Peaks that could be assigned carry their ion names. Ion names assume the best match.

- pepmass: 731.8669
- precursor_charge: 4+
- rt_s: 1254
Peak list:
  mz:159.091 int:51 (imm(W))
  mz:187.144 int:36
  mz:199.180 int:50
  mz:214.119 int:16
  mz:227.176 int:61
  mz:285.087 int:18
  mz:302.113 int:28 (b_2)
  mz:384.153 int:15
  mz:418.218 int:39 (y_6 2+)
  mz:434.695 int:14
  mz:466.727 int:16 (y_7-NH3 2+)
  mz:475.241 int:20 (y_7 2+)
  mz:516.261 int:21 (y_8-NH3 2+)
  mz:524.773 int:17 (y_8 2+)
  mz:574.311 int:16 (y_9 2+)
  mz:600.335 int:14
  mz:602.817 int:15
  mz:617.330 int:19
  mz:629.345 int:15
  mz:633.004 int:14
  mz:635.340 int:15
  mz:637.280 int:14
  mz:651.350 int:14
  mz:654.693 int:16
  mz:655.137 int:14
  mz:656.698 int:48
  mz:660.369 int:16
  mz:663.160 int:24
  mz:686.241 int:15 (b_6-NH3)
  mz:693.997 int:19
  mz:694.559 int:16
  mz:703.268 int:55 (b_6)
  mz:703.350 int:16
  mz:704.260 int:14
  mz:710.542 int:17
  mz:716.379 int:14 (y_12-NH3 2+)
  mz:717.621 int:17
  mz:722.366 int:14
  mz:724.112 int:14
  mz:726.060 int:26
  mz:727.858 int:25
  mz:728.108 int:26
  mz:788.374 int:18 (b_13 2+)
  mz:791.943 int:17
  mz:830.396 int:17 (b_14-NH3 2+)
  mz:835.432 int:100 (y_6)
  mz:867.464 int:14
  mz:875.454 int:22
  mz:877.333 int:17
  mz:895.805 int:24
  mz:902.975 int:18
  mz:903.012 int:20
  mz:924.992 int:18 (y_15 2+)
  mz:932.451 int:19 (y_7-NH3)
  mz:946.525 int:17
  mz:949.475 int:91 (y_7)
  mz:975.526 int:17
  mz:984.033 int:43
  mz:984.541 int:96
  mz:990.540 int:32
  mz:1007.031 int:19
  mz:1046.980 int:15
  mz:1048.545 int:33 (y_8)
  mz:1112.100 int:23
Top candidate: WDTGENPIYK[GG]SAVTTVVNPKYEGK[GG] (confidence 30%); alternatively WDTGENPIYK[GG]SAVTTVVNPK[GG]YEGK (confidence 10%)
Neutral mass: 2923.438 Da

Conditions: Organism of origin: Homo sapiens. Recorded for this sample: treatment: vehicle (DMSO). Digestion was done with trypsin. Mass spectrometer: Orbitrap Fusion Lumos. Fragmentation method: HCD.